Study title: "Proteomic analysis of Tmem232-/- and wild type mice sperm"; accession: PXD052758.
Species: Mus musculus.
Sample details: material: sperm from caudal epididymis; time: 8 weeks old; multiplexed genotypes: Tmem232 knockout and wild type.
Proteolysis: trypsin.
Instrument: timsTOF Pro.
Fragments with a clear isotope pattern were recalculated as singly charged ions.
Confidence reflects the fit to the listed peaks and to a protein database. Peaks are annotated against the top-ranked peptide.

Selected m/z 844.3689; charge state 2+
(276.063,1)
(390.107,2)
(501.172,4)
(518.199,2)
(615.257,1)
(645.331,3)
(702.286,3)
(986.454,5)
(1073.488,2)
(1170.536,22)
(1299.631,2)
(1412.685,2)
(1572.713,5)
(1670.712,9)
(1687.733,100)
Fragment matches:
1687.733 → prec
1170.536 → y10
986.454 → y8
1572.713 → y13
501.172 → b4-NH3
645.331 → y5
702.286 → b6
1073.488 → y9
1412.685 → y12
518.199 → b4
390.107 → b3
276.063 → b2
615.257 → b5
Best candidate: DC(cam)NKPSPEDNIQDR
P(correct): 99%
Mods: carbamidomethylation on C2 | Formula: C66H106N22O28S | Error: -2.1 ppm | Matched intensity: 93% | Cleavages seen: 7 of 13 | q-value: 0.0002 | Source protein: Ceruloplasmin (Cp, Q61147) | Position in protein: 355-368 | Protein's organism: Mus musculus | Observed mass: 1686.723 Da | Order not shown by the fragments: P7-D9, N10-R14